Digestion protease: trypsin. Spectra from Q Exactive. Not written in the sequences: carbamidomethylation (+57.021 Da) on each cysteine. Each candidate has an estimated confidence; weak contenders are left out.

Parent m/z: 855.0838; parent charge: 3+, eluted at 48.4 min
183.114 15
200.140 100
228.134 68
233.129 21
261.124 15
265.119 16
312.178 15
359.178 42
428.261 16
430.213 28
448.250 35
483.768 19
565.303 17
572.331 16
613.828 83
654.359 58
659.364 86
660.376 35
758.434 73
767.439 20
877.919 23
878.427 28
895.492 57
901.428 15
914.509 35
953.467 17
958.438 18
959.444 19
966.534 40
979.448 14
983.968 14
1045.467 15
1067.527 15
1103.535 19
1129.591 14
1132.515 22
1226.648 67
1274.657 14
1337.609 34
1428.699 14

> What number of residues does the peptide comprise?
22 residues in total.

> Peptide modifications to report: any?
No, nothing to report.

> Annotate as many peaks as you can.
312.178 y2
572.331 y4
659.364 y5
758.434 y6
895.492 y7
448.250 y7++
966.534 y8
483.768 y8++
1129.591 y9
565.303 y9++
1226.648 y10
613.828 y10++
1428.699 y12
953.467 y16++
1067.527 y18++
228.134 b2
359.178 b3
430.213 b4
1337.609 b12
200.140 a2
233.129 PY-CO internal
261.124 PY internal

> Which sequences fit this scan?
NLMALDKDSFSDPYAHVSFLHR
Match confidence: 0.99